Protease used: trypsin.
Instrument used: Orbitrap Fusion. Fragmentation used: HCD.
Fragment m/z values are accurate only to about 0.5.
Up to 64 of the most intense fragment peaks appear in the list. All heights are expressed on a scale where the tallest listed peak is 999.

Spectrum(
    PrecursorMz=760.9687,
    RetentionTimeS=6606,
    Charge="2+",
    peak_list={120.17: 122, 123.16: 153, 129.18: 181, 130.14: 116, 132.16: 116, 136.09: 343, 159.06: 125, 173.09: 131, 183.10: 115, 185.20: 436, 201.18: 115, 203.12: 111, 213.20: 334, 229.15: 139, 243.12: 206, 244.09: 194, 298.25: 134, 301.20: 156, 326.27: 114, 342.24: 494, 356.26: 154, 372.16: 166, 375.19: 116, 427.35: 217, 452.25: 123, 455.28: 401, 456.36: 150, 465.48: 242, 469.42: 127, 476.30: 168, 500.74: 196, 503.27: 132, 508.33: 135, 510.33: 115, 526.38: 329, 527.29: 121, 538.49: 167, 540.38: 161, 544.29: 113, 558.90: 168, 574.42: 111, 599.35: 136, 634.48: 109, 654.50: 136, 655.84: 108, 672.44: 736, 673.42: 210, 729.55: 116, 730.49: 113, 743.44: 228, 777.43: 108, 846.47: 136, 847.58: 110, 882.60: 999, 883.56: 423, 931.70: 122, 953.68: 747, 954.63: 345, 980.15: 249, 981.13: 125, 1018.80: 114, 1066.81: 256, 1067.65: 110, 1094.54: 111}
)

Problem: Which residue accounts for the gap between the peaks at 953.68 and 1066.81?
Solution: The difference is 113.13, which corresponds to leucine or isoleucine (L/I), residue mass 113.08.

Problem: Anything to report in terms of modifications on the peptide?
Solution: No, nothing to report.

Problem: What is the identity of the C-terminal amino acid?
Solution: Lysine [K].

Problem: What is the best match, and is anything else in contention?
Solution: LVELLAPIPVTLDK, probability 99%

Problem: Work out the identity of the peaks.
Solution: 882.60: y8, 953.68: y9, 672.44: y6, 342.24: b3, 185.20: a2, 883.56: y8 isotope, 455.28: b4, 954.63: y9 isotope, 213.20: b2, 1066.81: y10, 427.35: a4, 673.42: y6 isotope, 129.18: y1-H2O, 476.30: y4, 540.38: a5, 456.36: b4 isotope, 375.19: y3, 1067.65: y10 isotope

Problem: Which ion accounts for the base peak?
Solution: m/z 882.60 is due to y8, that is, the last 8 residues (PIPVTLDK), charge 1+.

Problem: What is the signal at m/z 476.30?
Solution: The peak at m/z 476.30 is assigned to y4, which represents the last 4 residues (TLDK), charge 1+.